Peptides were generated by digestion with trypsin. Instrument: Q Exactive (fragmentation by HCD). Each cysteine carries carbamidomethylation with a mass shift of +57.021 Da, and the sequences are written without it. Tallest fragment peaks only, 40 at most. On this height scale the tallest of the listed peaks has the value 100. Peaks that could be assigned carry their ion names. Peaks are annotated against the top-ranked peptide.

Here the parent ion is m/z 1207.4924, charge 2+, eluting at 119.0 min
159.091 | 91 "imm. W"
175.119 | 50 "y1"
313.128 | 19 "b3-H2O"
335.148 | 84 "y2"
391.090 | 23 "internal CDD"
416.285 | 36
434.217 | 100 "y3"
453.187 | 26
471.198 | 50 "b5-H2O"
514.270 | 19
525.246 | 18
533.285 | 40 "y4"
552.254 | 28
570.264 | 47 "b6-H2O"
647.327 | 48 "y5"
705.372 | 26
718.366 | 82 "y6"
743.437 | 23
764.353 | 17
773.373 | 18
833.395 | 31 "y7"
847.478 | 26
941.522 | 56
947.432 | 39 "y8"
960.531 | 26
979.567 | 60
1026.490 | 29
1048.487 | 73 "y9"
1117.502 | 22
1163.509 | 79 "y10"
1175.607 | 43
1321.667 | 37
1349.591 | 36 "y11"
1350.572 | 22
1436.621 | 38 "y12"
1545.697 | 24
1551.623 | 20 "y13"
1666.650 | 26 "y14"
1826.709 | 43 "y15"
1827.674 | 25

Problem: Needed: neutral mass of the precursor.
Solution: 2412.970 Da; that is (m/z − 1.00728) times 2.

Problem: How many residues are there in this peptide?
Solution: Peptide length = 21 residues.

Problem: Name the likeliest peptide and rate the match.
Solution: GSWGTVCDDSWDTNDANVVCR
ID confidence: near certain